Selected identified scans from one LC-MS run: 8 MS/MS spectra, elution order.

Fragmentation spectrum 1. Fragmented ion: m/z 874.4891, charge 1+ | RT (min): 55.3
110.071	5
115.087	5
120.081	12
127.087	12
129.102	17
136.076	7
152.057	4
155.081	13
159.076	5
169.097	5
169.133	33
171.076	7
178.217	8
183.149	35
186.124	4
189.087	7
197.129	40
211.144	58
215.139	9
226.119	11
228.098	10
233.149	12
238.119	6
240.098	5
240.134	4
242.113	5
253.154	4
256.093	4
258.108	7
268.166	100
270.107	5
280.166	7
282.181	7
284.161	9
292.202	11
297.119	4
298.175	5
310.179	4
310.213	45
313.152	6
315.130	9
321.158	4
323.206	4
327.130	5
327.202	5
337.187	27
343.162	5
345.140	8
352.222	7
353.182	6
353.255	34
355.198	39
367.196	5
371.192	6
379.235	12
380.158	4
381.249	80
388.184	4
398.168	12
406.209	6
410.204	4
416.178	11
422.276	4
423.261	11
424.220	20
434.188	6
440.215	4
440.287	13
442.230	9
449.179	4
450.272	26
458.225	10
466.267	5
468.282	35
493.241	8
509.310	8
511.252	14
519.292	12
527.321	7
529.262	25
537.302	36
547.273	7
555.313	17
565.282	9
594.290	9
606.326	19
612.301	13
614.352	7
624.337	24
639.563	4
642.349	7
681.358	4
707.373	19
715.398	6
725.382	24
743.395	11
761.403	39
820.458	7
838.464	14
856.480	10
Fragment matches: 233.15 y(2) +TL, 565.28 y(6), 761.40 y(8) +PV, 211.14 b(2) +LP, 310.21 b(3) +V, 381.25 b(4) +A, 468.28 b(5) +S, 555.31 b(6) +S, 642.35 b(7) +S, 743.40 b(8) +T, 215.14 y(2)-H2O, 547.27 y(6)-H2O, 450.27 b(5)-H2O, 537.30 b(6)-H2O, 624.34 b(7)-H2O, 725.38 b(8)-H2O, 183.15 a(2), 353.26 a(4), 440.29 a(5), 527.32 a(6), 614.35 a(7), 715.40 a(8), 856.48 parent-H2O, 268.17 int(PVA), 355.20 int(PVAS), 442.23 int(PVASS), 529.26 int(PVASSS)
Sequence: LPVASSSTL
Est. probability: 0.99
Formula: C38H67N9O14; Theoretical neutral mass: 873.4807 Da; Intensity explained: 53%; Bond coverage: 8 of 8; Precursor neutral mass: 873.482 Da

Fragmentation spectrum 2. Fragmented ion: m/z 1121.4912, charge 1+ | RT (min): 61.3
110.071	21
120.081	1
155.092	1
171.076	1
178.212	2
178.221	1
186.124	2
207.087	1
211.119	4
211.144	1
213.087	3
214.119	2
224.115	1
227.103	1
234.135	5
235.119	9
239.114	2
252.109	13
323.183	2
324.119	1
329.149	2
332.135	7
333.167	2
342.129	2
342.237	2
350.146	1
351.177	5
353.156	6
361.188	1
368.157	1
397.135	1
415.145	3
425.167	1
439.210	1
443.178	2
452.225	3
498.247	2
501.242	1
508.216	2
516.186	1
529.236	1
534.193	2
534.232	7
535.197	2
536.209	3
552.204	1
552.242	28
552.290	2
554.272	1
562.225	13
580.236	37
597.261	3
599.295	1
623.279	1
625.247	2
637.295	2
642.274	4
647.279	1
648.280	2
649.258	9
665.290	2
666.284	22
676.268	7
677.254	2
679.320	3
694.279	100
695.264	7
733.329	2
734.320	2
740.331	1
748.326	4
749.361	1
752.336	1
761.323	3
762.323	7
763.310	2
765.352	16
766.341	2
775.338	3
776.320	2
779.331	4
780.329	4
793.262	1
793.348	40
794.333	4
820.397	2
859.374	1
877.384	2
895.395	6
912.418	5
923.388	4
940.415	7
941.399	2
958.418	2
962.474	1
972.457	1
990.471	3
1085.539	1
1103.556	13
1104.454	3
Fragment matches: 329.15 y(2) +FY, 679.32 y(5) +HNV, 213.09 b(2) +[Gln->pyro-Glu]-QT, 342.13 b(3) +E, 443.18 b(4) +T, 580.24 b(5) +H, 694.28 b(6) +N, 793.35 b(7) +V, 940.42 b(8) +F, 425.17 b(4)-H2O, 562.23 b(5)-H2O, 676.27 b(6)-H2O, 677.25 b(6)-NH3, 775.34 b(7)-H2O, 776.32 b(7)-NH3, 923.39 b(8)-NH3, 552.24 a(5), 666.28 a(6), 765.35 a(7), 912.42 a(8), 1104.45 parent-NH3, 186.12 int(NV-CO), 211.12 int(TH-CO), 214.12 int(NV), 224.12 int(HN-CO), 239.11 int(TH), 252.11 int(HN), 351.18 int(HNV), 353.16 int(THN), 361.19 int(NVF), 368.16 int(ETH), 452.23 int(THNV), 498.25 int(HNVF), 110.07 Imm-H, 120.08 Imm-F
Sequence: [Gln->pyro-Glu]-QTETHNVFY
Est. probability: 0.99
Formula: C51H68N12O17; Theoretical neutral mass: 1120.4825 Da; Intensity explained: 68%; Bond coverage: 7 of 8; Precursor neutral mass: 1120.484 Da
Probable second peptide in the scan: HPDSDLNPIL, charge 1, m/z 1120.56; its peaks: 235.12 b(2), 342.24 y(3), 350.15 b(3), 552.20 b(5), 665.29 b(6), 779.33 b(7)

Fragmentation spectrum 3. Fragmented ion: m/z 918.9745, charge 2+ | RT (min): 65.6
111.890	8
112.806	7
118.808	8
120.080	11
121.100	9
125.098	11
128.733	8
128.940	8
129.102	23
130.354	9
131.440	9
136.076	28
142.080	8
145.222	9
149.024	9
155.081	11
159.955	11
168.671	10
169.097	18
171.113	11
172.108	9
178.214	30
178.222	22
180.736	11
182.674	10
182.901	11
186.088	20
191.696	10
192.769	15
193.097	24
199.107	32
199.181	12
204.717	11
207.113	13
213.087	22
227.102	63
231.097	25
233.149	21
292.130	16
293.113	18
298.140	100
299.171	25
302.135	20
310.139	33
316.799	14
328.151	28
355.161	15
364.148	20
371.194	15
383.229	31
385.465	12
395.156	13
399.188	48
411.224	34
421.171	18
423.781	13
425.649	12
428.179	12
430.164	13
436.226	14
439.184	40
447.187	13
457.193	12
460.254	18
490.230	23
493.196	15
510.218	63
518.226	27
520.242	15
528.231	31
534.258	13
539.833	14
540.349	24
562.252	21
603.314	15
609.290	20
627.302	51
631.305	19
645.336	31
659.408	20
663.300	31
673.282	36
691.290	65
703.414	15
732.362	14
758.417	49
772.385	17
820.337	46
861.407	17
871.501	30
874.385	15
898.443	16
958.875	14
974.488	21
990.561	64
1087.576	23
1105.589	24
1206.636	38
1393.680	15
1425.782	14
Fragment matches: 233.15 y(2) +LT, 659.41 y(6), 990.56 y(9) +PAY, 1105.59 y(10) +D, 1206.64 y(11) +T, 447.19 b(4), 518.23 b(5) +A, 631.31 b(6) +I, 732.36 b(7) +T, 1087.58 y(10)-H2O, 193.10 a(2), 490.23 a(5), 603.31 a(6), 136.08 Imm-Y
Sequence: GYPEAITDPAYKGQILT
Est. probability: 0.90
Formula: C84H129N19O27; Theoretical neutral mass: 1835.9305 Da; Intensity explained: 16%; Bond coverage: 7 of 16; Precursor neutral mass: 1835.934 Da

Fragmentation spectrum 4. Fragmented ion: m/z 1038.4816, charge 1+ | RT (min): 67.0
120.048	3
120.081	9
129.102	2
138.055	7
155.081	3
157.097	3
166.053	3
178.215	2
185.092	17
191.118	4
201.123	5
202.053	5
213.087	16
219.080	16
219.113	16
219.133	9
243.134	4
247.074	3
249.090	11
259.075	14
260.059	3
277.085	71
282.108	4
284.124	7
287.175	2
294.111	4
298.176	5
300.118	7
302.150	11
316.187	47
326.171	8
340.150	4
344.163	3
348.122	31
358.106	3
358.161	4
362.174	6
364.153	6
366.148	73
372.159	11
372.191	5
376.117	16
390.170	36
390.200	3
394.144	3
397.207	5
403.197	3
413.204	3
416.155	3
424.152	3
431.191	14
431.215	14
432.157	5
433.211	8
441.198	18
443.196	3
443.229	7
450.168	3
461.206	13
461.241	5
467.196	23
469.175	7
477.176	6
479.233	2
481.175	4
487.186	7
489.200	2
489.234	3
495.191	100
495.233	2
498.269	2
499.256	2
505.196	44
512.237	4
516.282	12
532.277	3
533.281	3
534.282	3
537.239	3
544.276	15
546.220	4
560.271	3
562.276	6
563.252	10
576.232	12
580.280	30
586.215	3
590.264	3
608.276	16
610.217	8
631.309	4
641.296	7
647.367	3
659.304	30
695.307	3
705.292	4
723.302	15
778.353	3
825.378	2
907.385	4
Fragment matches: 219.13 y(2) +SL, 316.19 y(3) +P, 431.22 y(4) +D, 219.11 b(2) +FA, 366.15 b(3) +M[Oxidation], 495.19 b(4) +E, 608.28 b(5) +I, 723.30 b(6) +D, 907.39 b(8) +PS, 201.12 y(2)-H2O, 298.18 y(3)-H2O, 413.20 y(4)-H2O, 302.15 b(3)-CH4SO, 431.19 b(4)-CH4SO, 477.18 b(4)-H2O, 544.28 b(5)-CH4SO, 590.26 b(5)-H2O, 659.30 b(6)-CH4SO, 705.29 b(6)-H2O, 191.12 a(2), 467.20 a(4), 580.28 a(5), 695.31 a(6), 282.11 int(DPS-H2O), 300.12 int(DPS), 326.17 int(IDP), 340.15 int(EID-H2O), 348.12 int(AM[Oxidation]E), 358.16 int(EID), 372.16 int(M[Oxidation]EI-H2O), 390.17 int(M[Oxidation]EI), 461.21 int(AM[Oxidation]EI), 505.20 int(M[Oxidation]EID), 120.08 Imm-F
Sequence: FAM[Oxidation]EIDPSL
Est. probability: 0.99
Formula: C46H71N9O16S; Theoretical neutral mass: 1037.4739 Da; Intensity explained: 59%; Bond coverage: 7 of 8; Precursor neutral mass: 1037.474 Da

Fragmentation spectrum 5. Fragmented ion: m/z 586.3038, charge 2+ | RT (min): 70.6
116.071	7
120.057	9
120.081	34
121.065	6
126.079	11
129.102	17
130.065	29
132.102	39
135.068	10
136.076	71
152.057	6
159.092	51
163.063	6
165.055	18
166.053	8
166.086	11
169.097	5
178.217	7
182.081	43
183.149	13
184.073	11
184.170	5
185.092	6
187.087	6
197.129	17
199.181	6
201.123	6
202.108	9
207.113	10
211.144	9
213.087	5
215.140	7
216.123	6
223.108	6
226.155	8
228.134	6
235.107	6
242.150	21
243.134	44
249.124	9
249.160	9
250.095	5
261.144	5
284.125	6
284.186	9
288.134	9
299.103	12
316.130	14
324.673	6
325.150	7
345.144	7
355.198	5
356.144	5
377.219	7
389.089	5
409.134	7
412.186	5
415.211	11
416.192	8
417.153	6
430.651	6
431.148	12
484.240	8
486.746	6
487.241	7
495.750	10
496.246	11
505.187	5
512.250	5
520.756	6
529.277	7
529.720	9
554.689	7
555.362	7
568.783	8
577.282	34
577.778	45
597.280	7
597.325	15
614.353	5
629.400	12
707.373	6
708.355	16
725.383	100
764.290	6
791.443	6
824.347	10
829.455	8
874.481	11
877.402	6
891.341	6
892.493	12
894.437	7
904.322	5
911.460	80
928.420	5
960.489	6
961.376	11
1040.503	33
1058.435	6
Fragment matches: 132.10 y(1) +L, 261.14 y(2) +E, 226.16 b(2) +KP, 355.20 b(3) +E, 484.24 b(4) +E, 597.33 b(5) +L, 725.38 b(6) +Q, 911.46 b(7) +W, 1040.50 b(8) +E, 520.76 b(8)++, 243.13 y(2)-H2O, 707.37 b(6)-H2O, 708.36 b(6)-NH3, 894.44 b(7)-NH3, 356.14 int(PEE), 159.09 Imm-W
Sequence: KPEELQWEL
Est. probability: 0.99
Formula: C54H82N12O17; Theoretical neutral mass: 1170.5921 Da; Intensity explained: 32%; Bond coverage: 7 of 8; Precursor neutral mass: 1170.593 Da

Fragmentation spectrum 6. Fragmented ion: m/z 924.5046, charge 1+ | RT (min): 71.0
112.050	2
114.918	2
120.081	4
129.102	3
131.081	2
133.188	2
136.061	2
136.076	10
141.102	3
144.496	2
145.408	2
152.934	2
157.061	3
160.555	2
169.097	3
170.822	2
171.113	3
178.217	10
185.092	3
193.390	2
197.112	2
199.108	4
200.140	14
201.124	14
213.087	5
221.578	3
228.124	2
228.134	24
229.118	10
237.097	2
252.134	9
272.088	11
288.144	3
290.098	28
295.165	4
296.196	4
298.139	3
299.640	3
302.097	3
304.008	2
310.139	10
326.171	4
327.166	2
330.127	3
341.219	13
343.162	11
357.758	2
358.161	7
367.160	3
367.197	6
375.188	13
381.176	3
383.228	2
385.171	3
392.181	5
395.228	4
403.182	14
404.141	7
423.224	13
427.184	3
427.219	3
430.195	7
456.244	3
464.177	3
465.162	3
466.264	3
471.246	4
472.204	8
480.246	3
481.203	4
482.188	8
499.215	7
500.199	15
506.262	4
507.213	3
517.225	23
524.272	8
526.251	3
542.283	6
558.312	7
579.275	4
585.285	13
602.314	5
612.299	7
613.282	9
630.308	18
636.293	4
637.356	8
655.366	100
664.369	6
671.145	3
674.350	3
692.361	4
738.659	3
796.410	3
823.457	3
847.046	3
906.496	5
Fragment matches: 558.31 y(5), 655.37 y(6) +P, 823.46 y(8) +PA, 199.11 b(2) +TP, 367.20 b(4) +AP, 579.28 b(6) +PD, 692.36 b(7) +L, 637.36 y(6)-H2O, 674.35 b(7)-H2O, 171.11 a(2), 664.37 a(7), 906.50 parent-H2O, 310.14 int(PPD), 326.17 int(PDL), 381.18 int(APPD), 423.22 int(PPDL), 427.22 int(PDLT), 524.27 int(PPDLT)
Sequence: TPAPPDLTL
Est. probability: 0.99
Formula: C42H69N9O14; Theoretical neutral mass: 923.4964 Da; Intensity explained: 29%; Bond coverage: 6 of 8; Precursor neutral mass: 923.497 Da

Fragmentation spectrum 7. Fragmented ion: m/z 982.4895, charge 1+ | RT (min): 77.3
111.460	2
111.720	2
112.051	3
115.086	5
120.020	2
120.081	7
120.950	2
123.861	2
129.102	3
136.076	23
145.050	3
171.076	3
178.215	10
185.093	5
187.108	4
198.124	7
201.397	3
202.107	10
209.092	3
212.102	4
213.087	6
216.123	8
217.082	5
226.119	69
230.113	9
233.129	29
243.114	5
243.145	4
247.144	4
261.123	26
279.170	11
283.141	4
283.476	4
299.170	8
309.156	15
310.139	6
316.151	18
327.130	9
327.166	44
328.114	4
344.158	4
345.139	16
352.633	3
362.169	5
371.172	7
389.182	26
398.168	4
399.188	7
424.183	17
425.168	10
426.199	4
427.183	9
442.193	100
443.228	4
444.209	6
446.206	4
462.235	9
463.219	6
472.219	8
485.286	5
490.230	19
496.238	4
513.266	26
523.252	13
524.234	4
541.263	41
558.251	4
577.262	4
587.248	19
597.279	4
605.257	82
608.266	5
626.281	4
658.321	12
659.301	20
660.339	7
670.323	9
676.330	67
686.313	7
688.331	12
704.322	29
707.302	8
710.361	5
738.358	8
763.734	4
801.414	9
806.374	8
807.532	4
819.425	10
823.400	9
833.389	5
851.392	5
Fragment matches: 279.17 y(2) +FL, 819.43 y(7), 261.12 b(2) +YP, 389.18 b(3) +Q, 490.23 b(4) +T, 605.26 b(5) +D, 704.32 b(6) +V, 851.39 b(7) +F, 801.41 y(7)-H2O, 472.22 b(4)-H2O, 587.25 b(5)-H2O, 686.31 b(6)-H2O, 833.39 b(7)-H2O, 233.13 a(2), 462.24 a(4), 577.26 a(5), 676.33 a(6), 823.40 a(7), 309.16 int(PQT-H2O), 316.15 int(TDV), 327.13 int(QTD-H2O), 327.17 int(PQT), 345.14 int(QTD), 362.17 int(DVF), 442.19 int(PQTD), 444.21 int(QTDV), 463.22 int(TDVF), 541.26 int(PQTDV), 688.33 int(PQTDVF), 120.08 Imm-F, 136.08 Imm-Y
Sequence: YPQTDVFL
Est. probability: 0.99
Formula: C47H67N9O14; Theoretical neutral mass: 981.4807 Da; Intensity explained: 61%; Bond coverage: 7 of 7; Precursor neutral mass: 981.482 Da

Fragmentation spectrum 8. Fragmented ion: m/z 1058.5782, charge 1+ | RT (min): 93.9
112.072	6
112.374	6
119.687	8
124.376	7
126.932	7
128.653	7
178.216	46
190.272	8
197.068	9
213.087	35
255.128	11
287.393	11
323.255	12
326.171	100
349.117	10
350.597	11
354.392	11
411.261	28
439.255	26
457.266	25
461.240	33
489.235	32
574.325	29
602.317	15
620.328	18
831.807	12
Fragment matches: 457.27 y(4), 620.33 y(5) +Y, 326.17 b(3) +LPD, 439.26 b(4) +I, 602.32 b(5) +Y, 411.26 a(4), 574.33 a(5), 489.24 int(PDIY)
Sequence: LPDIYPDLL
Est. probability: 0.90
Formula: C51H79N9O15; Theoretical neutral mass: 1057.5696 Da; Intensity explained: 52%; Bond coverage: 3 of 8; Precursor neutral mass: 1057.571 Da

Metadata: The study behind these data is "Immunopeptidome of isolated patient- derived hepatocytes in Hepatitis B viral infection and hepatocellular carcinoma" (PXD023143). Species sampled: Homo sapiens. Recorded for this sample: extract: HLA-I bound peptides (immunoprecipitation). Protease digestion: not performed. Instrument and fragmentation method: Orbitrap Fusion Lumos, HCD.